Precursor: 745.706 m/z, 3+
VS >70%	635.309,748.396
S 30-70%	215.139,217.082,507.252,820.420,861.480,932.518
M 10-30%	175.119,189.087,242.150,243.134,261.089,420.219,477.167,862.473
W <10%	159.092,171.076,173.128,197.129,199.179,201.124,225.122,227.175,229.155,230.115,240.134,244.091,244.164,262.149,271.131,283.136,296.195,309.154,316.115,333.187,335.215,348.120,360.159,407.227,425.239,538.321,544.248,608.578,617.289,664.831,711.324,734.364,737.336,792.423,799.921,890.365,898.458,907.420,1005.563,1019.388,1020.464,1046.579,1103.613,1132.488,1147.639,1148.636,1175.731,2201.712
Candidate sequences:
  SEMEVQDAELK(+43.01)ALLQSSASR (very strong)
Chemical formula: C91H155N27O36S; Intensity explained: 69%; Cleavages seen: 15 of 19; Source protein: Proliferation-associated protein 2G4 (PA2G4, Q9UQ80); Taxon: Homo sapiens; Observed mass: 2234.096 Da
Interpreted peaks: [(175.119, "y1"), (262.149, "y2"), (333.187, "y3"), (420.219, "y4"), (507.252, "y5"), (635.309, "y6"), (748.396, "y7"), (861.480, "y8"), (932.518, "y9"), (1103.613, "y10"), (217.082, "b2"), (348.120, "b3"), (477.167, "b4"), (890.365, "b8"), (1019.388, "b9"), (1132.488, "b10"), (617.289, "y6-H2O"), (309.154, "y6-H2O(2+)"), (189.087, "a2"), (199.179, "internal LL-CO"), (215.139, "internal EL-CO"), (225.122, "internal EL-H2O"), (227.175, "internal LL"), (242.150, "internal LQ"), (243.134, "internal EL"), (244.091, "internal QD"), (261.089, "internal EM"), (316.115, "internal DAE"), (360.159, "internal MEV")]

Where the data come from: The material is from Homo sapiens. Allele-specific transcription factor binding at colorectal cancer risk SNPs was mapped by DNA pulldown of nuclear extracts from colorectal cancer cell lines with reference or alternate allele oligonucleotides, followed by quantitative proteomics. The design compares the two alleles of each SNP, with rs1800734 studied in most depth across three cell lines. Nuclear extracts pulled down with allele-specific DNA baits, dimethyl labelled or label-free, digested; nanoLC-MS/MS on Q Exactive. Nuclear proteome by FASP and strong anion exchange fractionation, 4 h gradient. Experimental condition: strain: LoVo. Peptides were produced with trypsin as the protease. Peptide fragmentation: HCD.